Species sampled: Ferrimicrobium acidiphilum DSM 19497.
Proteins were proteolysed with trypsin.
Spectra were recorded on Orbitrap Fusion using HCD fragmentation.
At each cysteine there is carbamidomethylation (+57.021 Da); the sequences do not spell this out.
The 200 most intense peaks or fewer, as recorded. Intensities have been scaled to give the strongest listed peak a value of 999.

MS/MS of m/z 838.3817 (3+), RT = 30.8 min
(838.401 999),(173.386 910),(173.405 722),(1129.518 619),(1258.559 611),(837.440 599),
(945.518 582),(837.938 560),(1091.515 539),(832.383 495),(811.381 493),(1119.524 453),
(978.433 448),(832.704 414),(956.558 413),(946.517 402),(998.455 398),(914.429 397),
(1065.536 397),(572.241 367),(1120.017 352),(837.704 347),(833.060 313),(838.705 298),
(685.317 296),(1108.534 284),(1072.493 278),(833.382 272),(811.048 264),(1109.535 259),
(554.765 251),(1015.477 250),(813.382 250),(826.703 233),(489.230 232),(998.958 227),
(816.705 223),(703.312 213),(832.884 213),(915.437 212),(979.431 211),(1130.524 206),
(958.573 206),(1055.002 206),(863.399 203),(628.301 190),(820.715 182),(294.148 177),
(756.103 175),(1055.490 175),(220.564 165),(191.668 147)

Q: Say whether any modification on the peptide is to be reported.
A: Yes. Modification(s): oxidation on M11 and oxidation on M21.

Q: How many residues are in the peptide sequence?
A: Length: 22 residues.

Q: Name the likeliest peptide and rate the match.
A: QFGPDHVVDLM(+15.99)EGGTTQLDYM(+15.99)K
ID confidence: very high, 99%
Lower-ranked matches: nothing close

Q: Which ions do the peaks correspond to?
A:
ion	m/z
y10	1129.518
y11	1258.559
b10-NH3	1091.515
p-H2O(3+)	832.383
y20(2+)	1119.524
b9-NH3	978.433
p-NH3(3+)	832.704
y8-NH3	998.455
y7	914.429
y4	572.241
y20(2+) iso1	1120.017
y5	685.317
b10	1108.534
y9	1072.493
b10 iso1	1109.535
b10(2+)	554.765
y8	1015.477
y6	813.382
b9-H2O(2+)	489.230
y12(2+)	703.312
y7 iso1	915.437
b9-NH3 iso1	979.431
y10 iso1	1130.524
b8-NH3	863.399
b11(2+)	628.301
y2	294.148
y9-NH3	1055.490